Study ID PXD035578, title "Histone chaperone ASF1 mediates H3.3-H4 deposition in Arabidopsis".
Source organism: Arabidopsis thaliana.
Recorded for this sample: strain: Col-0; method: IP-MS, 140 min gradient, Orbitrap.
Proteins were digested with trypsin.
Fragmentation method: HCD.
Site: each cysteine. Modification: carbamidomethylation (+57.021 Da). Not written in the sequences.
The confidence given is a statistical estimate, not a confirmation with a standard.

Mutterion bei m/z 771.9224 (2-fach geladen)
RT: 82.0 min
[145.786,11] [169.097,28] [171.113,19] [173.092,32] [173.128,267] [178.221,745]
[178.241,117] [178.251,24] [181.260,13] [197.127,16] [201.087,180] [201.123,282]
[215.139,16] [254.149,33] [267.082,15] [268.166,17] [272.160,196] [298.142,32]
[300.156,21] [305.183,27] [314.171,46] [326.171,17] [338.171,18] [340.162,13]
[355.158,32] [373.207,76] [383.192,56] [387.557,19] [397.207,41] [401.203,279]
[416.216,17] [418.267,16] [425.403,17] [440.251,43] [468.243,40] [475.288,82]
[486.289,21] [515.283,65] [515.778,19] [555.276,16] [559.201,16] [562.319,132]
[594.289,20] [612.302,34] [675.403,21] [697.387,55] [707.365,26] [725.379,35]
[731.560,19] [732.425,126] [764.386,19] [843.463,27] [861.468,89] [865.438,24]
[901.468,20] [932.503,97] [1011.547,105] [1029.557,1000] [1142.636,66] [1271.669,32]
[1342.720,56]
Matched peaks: internal PA at 169.097 | internal VA at 171.113 | internal AE-CO at 173.092 | a2 at 173.128 | internal AE at 201.087 | b2 at 201.123 | b3-H2O at 254.149 | b3 at 272.160 | internal VAE at 300.156 | y3 at 305.183 | internal AEI at 314.171 | internal PAEG at 355.158 | a4 at 373.207 | b4-H2O at 383.192 | b4 at 401.203 | y4 at 418.267 | internal PAEGL at 468.243 | y5 at 475.288 | y11²⁺ at 515.283 | internal PAEGLS at 555.276 | y6 at 562.319 | y7 at 675.403 | y8 at 732.425 | y9-H2O at 843.463 | y9 at 861.468 | y10 at 932.503 | y11-H2O at 1011.547 | y11 at 1029.557 | y12 at 1142.636 | y14 at 1342.720
Putative peptide: TVAEIPAEGLSGLGTK [0.99]
Error: +0.1 ppm | Explained intensity: 70%